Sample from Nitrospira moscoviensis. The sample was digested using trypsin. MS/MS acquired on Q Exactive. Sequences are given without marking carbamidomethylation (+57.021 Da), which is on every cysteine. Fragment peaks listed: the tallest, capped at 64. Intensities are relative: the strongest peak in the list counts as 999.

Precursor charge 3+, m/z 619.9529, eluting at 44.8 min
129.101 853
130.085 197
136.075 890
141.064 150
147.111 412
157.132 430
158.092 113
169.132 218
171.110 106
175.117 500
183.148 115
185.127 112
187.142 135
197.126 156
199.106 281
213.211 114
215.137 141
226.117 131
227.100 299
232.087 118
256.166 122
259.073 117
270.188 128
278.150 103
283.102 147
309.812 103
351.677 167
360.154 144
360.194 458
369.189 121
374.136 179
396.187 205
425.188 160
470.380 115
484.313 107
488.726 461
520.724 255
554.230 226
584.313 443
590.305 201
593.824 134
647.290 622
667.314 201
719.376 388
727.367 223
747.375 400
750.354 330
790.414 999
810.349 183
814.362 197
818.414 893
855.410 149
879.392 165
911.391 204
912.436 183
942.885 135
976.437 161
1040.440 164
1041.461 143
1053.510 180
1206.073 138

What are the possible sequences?
LREQGYAPEM(ox)IEM(ox)MK - highly likely; alternatively LREQGYAPEM(ox)IEMM(ox)K - less likely
The fragments leave the site open.

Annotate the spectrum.
129.101 [y1-H2O]; 130.085 [y1-NH3]; 136.075 [Y immonium]; 147.111 [y1]; 270.188 [b2]; 278.150 [y2]; 374.136 [PEM(ox) internal]; 425.188 [y3]; 488.726 [y8-CH4SO++]; 520.724 [y8++]; 554.230 [y4]; 584.313 [b5]; 667.314 [y5]; 719.376 [a6]; 747.375 [b6]; 750.354 [y6-CH4SO]; 790.414 [a7]; 818.414 [b7]; 879.392 [y7-CH4SO]; 1040.440 [y8]

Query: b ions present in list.
b2, b5, b6 and b7.

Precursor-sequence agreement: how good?
The calculated m/z comes out at 619.9563, for an error of -5.5 ppm.